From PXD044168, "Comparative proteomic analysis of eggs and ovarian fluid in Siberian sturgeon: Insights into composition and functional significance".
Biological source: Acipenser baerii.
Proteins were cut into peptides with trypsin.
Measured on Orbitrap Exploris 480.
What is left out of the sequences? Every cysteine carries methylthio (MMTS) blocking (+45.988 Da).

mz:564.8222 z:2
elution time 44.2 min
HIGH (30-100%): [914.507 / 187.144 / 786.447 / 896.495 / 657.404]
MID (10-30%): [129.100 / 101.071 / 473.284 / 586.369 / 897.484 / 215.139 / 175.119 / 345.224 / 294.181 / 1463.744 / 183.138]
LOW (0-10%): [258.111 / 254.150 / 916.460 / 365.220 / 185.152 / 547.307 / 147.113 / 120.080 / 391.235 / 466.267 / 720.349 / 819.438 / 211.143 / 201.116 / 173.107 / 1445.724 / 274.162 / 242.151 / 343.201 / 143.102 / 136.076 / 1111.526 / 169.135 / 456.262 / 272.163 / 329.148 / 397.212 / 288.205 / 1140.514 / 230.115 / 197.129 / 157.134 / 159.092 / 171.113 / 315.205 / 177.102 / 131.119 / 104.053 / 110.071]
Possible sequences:
1) TIQEALQAVR - very high
PTMs: none
Precursor error: -0.0 ppm
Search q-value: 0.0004
Measured neutral mass: 1127.630 Da
Stretches of unproven order: T1-I2, A8-V9
Assignments: 175.119 y1 +R, 345.224 y3 +AV, 473.284 y4 +Q, 586.369 y5 +L, 657.404 y6 +A, 786.447 y7 +E, 914.507 y8 +Q, 215.139 b2 +TI, 343.201 b3 +Q, 896.495 y8-18, 897.484 y8-17, 197.129 b2-18, 187.144 a2, 315.205 a3, 171.113 internal AV, 230.115 internal QE-28, 242.151 internal IQ, 258.111 internal QE, 329.148 internal QEA, 101.071 immonium Q